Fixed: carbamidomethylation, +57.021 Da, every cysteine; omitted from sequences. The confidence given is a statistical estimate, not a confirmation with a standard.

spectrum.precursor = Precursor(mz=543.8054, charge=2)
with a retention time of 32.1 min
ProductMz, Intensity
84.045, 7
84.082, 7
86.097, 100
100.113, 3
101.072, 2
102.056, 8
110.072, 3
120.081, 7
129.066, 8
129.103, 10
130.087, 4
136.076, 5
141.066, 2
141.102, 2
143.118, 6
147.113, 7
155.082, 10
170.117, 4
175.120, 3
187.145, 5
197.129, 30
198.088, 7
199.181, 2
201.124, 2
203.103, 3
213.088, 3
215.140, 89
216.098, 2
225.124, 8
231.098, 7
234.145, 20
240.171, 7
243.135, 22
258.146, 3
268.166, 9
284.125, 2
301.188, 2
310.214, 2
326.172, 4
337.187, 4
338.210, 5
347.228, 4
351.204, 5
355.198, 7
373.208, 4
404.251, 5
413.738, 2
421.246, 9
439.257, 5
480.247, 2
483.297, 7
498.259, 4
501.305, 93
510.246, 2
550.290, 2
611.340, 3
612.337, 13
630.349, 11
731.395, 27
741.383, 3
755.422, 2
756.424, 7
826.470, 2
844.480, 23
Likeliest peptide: EILTEPGISK - firm, 99%
Mods: none
Formula: C48H83N11O17
Precursor mass error: -0.5 ppm
Intensity explained: 77%
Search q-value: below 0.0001
Organism: Gibberella zeae
Precursor neutral mass: 1085.596 Da
Ions assigned: 147.113 y1+ | 234.145 y2+ | 347.228 y3+ | 404.251 y4+ | 501.305 y5+ | 630.349 y6+ | 731.395 y7+ | 844.480 y8+ | 243.135 b2+ | 129.103 y1-H2O+ | 130.087 y1-NH3+ | 483.297 y5-H2O+ | 612.337 y6-H2O+ | 826.470 y8-H2O+ | 413.738 y8-H2O++ | 225.124 b2-H2O+ | 338.210 b3-H2O+ | 439.257 b4-H2O+ | 102.056 a1+ | 215.140 a2+ | 155.082 internal-PG | 201.124 internal-IS | 203.103 internal-TE-CO | 213.088 internal-TE-H2O | 231.098 internal-TE | 258.146 internal-GIS | 268.166 internal-PGI | 284.125 internal-EPG | 355.198 internal-PGIS | 84.045 E-H2O immonium | 84.082 K-NH3 immonium | 86.097 L/I immonium

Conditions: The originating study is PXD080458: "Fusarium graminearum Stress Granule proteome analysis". Sample: Fusarium graminearum. Sample details: extract: stress granule-enriched fraction. The peptides result from digestion with trypsin. The instrument was Q Exactive.